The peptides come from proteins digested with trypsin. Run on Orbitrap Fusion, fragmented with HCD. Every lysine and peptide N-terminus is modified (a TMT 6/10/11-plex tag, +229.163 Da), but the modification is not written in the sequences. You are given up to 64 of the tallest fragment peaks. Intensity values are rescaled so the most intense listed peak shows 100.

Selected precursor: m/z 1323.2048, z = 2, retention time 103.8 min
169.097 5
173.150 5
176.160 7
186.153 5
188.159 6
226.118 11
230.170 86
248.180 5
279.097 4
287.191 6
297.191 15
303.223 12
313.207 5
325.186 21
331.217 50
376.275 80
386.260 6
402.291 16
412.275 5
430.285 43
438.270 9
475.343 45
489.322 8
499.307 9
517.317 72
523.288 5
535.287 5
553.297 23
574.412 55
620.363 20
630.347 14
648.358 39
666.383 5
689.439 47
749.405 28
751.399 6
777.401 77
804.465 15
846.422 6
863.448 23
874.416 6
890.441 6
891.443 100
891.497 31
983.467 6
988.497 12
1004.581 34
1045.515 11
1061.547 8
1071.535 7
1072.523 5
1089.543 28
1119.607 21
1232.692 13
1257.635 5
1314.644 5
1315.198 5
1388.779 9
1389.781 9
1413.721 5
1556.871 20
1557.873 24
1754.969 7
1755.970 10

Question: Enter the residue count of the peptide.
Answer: Length: 21 residues.

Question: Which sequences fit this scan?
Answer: TVSMENPTPAGVIDISDDVVK
Assignment confidence: 99%
Close rivals: none found

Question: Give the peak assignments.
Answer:
891.443 b(6)
230.170 intact tag
376.275 y(1)
777.401 b(5)
517.317 b(3)
574.412 y(3)
331.217 b(1)
689.439 y(4)
475.343 y(2)
430.285 b(2)
648.358 b(4)
1004.581 y(7)
891.497 y(6)
749.405 a(5)
1089.543 b(8)
1557.873 y(13)+i
553.297 internal-PAGVID
863.448 a(6)
1119.607 y(8)
325.186 internal-PAGV
620.363 a(4)
1556.871 y(13)
402.291 a(2)
804.465 y(5)
630.347 b(4)-H2O
1232.692 y(9)
303.223 a(1)
988.497 b(7)
226.118 internal-PAG
1755.970 y(15)+i
1389.781 y(11)+i
499.307 b(3)-H2O
438.270 internal-PAGVI
1388.779 y(11)
1061.547 a(8)
489.322 a(3)
1071.535 b(8)-H2O
1754.969 y(15)
874.416 b(6)-NH3
1314.644 b(11)
1257.635 b(10)
412.275 b(2)-H2O
666.383 y(10)^2
523.288 internal-PTPAGV
169.097 internal-PA
1413.721 b(12)
1072.523 b(8)-NH3

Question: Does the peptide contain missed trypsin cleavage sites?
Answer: Zero.